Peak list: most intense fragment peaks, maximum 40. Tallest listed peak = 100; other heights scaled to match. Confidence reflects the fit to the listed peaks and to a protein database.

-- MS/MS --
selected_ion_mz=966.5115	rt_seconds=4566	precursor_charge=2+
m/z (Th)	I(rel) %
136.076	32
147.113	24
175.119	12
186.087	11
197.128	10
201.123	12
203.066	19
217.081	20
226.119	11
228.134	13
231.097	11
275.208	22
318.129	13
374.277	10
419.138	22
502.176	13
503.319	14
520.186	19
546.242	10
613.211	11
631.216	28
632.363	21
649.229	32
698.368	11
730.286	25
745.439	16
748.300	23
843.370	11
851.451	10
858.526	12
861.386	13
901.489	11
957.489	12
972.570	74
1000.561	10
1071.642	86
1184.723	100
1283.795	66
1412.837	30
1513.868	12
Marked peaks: 147.113 (y1); 203.066 (b2); 217.081 (internal DT); 228.134 (internal NL); 231.097 (internal TE); 275.208 (y2); 318.129 (internal TDT); 374.277 (y3); 419.138 (b4); 502.176 (b5-H2O); 503.319 (y4); 520.186 (b5); 631.216 (b6-H2O); 632.363 (y5); 649.229 (b6); 730.286 (b7-H2O); 745.439 (y6); 748.300 (b7); 843.370 (b8-H2O); 858.526 (y7); 861.386 (b8); 972.570 (y8); 1071.642 (y9); 1184.723 (y10); 1283.795 (y11); 1412.837 (y12); 1513.868 (y13)
Possible sequences:
1. SDTDTEVLVNLIEEVKK 99%
Modified residues: none | Chemical formula: C83H142N20O32 | Explained intensity: 82% | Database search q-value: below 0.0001 | Measured neutral mass: 1931.008 Da | Order not shown by the fragments: S1-D2, T3-D4

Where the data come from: Sample source (organism): Maribacter sp. MAR_2009_72. Sample conditions: strain: MAR_2009_72 (DSM 29384); material: cells; medium: HaHa_100V with 0.3 g/L casamino acids; treatment: galactose; dose: 2 g/L; time: harvest at OD600 0.25. Protease used: trypsin. The mass spectrometer used was Q Exactive HF, with HCD as the fragmentation method.